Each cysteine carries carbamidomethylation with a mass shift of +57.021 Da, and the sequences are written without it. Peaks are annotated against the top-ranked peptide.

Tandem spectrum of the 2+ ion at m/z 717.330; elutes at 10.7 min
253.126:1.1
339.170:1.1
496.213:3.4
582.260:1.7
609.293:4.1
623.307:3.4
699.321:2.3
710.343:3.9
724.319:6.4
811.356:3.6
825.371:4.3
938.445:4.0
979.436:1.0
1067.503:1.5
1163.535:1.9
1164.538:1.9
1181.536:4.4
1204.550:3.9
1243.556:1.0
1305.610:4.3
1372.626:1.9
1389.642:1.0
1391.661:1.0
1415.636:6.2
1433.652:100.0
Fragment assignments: y2 253.126, y6 623.307, y7 710.343, y8 825.371, y9 938.445, y10 1067.503, y11 1204.550, y12 1305.610, b5 496.213, b6 609.293, b7 724.319, b8 811.356, b10 979.436, b12 1181.536, b12-H2O 1163.535, b12-H2O^2 582.260, parent 1433.652, b12-H2O+i 1164.538
Proposed peptides:
* GATHELDSPATTPH (near certain, 99%)
Calculated mass: 1432.6583 Da
Backbone bonds with an ion: 9 of 13
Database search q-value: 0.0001
Organism: Periconia digitata
Order not fixed by the main ion series: G1-A2, P9-A10, P13-H14

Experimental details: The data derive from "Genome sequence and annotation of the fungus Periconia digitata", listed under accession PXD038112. The material is from Periconia digitata. Enzymatic digestion was performed using trypsin. Instrument for these spectra: timsTOF Pro.